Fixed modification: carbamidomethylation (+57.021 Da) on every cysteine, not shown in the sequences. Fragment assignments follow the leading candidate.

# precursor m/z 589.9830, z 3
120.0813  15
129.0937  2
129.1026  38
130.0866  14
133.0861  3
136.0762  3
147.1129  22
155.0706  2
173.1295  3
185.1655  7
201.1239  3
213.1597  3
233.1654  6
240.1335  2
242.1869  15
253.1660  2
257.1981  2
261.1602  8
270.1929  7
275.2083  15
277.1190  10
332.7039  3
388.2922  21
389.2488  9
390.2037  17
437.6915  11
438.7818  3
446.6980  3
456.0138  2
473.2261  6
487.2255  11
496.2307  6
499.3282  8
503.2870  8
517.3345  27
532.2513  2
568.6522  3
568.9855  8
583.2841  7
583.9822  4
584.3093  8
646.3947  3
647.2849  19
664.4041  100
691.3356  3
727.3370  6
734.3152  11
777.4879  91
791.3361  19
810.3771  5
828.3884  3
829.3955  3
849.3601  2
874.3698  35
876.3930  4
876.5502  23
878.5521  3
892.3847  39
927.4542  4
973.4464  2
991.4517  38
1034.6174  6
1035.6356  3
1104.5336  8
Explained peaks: y1 +K (147.1129) | y2 +K (275.2083) | y3 +I (388.2922) | y4 +E (517.3345) | y5 +F (664.4041) | y5²⁺ (332.7039) | y6 +L (777.4879) | y6²⁺ (389.2488) | y7 +V (876.5502) | y7²⁺ (438.7818) | y9 +GT (1034.6174) | b2 +IR (270.1929) | b4 +DM[Oxidation] (532.2513) | b5 +D (647.2849) | b6 +S (734.3152) | b7 +G (791.3361) | b8 +T (892.3847) | b8²⁺ (446.6980) | b9 +V (991.4517) | b9²⁺ (496.2307) | b10 +L (1104.5336) | y1-H2O (129.1026) | y1-NH3 (130.0866) | y2-H2O (257.1981) | y4-H2O (499.3282) | y5-H2O (646.3947) | b2-NH3 (253.1660) | b5-CH4SO (583.2841) | b7-CH4SO (727.3370) | b8-CH4SO (828.3884) | b8-H2O (874.3698) | b8-H2O²⁺ (437.6915) | b9-CH4SO (927.4542) | b9-H2O (973.4464) | b9-H2O²⁺ (487.2255) | precursor-CH4SO³⁺ (568.6522) | precursor-H2O³⁺ (583.9822) | precursor-NH3³⁺ (584.3093) | internal TV-CO (173.1295) | internal VL-CO (185.1655) | internal TV (201.1239) | internal VL (213.1597) | internal LF-CO (233.1654) | internal IK (242.1869) | internal LF (261.1602) | internal FE (277.1190) | internal LFE (390.2037) | internal LFEI (503.2870) | Imm-F (120.0813)
Possible identities:
1) IRDM[Oxidation]DSGTVLFEIKK	99%
Elemental formula: C77H130N20O25S
Calculated monoisotopic mass: 1766.9237 Da
Precursor error: +2.0 ppm
Matched intensity: 93%
Cleavages seen: 12 of 14
Measured neutral mass: 1766.927 Da
Order not shown by the fragments: I1-R2, D3-M4

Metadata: Sample source (organism): Homo sapiens. The enzyme used for digestion was trypsin. Fragmentation: HCD.